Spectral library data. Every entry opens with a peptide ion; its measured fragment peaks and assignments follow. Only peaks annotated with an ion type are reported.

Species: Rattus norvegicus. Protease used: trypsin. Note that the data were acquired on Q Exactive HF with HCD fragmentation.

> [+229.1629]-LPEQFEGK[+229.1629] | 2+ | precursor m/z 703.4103
227.103 7 int(PE)
230.171 97 tag ion
315.260 45 a1
343.255 100 b1
355.163 6 int(PEQ)
376.276 17 y1
433.298 23 y2
532.289 8 y7++
562.338 11 y3
569.356 7 b3
709.412 15 y4
837.472 9 y5
973.528 4 b6
1063.565 91 y7
Probability correct: 99%

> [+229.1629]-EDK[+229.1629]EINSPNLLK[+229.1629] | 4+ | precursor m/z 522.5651
102.055 6 immonium E
212.103 8 int(PN)
230.171 26 tag ion
376.276 100 y1
480.774 13 b4++
489.360 37 y2
537.316 12 b5++
594.337 26 b6++
602.445 11 y3
628.851 10 b7-H2O++
637.855 25 b7++
743.404 30 b9++
Probability correct: 99%

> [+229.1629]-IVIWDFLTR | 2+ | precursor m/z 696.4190
120.081 48 immonium F
158.092 10 y1-NH3
159.093 8 immonium W
175.119 57 y1
230.171 91 tag ion
259.141 17 y2-NH3
315.260 34 a1
343.255 58 b1
372.226 9 y3-NH3
442.324 35 b2
536.320 100 y4
555.409 30 b3
741.488 10 b4
837.425 17 y6
856.515 82 b5
950.517 20 y7
1003.585 21 b6
1049.573 40 y8
1116.663 11 b7
Probability correct: 99%